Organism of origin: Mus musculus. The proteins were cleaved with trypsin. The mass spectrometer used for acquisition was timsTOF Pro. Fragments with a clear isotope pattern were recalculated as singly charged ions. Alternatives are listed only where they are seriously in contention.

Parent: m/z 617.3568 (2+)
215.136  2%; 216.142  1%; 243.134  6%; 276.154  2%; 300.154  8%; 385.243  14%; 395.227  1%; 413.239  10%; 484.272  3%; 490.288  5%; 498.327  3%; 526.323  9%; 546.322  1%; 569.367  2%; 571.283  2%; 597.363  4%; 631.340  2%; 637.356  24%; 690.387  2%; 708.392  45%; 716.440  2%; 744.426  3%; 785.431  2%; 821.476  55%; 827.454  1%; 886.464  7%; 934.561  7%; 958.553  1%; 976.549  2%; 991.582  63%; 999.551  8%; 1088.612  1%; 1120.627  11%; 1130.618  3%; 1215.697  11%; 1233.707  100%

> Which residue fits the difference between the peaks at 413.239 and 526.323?
Delta = 113.084; match: leucine or isoleucine (L/I) (residue mass 113.084).

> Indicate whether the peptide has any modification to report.
Yes, hydroxyisobutyrylation on K8.

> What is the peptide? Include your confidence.
1. LEGLLAFK[+86.0368]EK - probable, 90%

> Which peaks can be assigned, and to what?
a2 (215.136), b2 (243.134), y2 (276.154), b3 (300.154), a4 (385.243), b4-18 (395.227), b4 (413.239), y3 (490.288), a5 (498.327), b5 (526.323), a6 (569.367), b6 (597.363), y4 (637.356), y5-18 (690.387), y5 (708.392), b7 (744.426), y6 (821.476), y7 (934.561), b8 (958.553), y8 (991.582), y9 (1120.627), parent (1233.707)